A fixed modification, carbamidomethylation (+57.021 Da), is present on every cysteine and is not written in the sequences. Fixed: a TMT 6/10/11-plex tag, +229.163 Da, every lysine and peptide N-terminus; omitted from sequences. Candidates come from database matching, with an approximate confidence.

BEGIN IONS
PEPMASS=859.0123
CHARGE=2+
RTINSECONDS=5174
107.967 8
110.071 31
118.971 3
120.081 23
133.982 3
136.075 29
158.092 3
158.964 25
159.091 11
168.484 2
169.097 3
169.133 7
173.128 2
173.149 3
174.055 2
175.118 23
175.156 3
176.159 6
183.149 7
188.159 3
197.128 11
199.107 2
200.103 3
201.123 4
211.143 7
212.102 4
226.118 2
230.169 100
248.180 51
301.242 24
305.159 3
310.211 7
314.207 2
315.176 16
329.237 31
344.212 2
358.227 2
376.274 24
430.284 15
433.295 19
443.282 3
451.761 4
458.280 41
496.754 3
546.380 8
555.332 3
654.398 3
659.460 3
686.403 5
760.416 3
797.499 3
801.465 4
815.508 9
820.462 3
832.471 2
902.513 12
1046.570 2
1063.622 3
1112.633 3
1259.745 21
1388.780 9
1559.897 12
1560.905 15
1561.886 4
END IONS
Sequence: VEPVFTPLVLAFR
Match confidence: 0.99
Other possibilities: none found
Mass error: -4.5 ppm | Share of listed intensity explained: 47% | From protein: Terminal uridylyltransferase 4 (Tut4, B2RX14) | Position in protein: 509-521 | Protein's organism: Mus musculus
Assigned peaks: 230.169 -> whole tag, 458.280 -> b2, 329.237 -> b1, 301.242 -> a1, 120.081 -> Imm-F, 175.118 -> y1, 1259.745 -> y11, 430.284 -> a2, 902.513 -> b6, 815.508 -> y7, 1388.780 -> y12, 310.211 -> internal-PLV, 801.465 -> b5, 654.398 -> b4, 158.092 -> y1-NH3, 305.159 -> y2-NH3, 1063.622 -> y9, 555.332 -> b3

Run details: The sample material stems from Mus musculus. The digest was prepared with trypsin. Which instrument and fragmentation? Q Exactive Plus and HCD.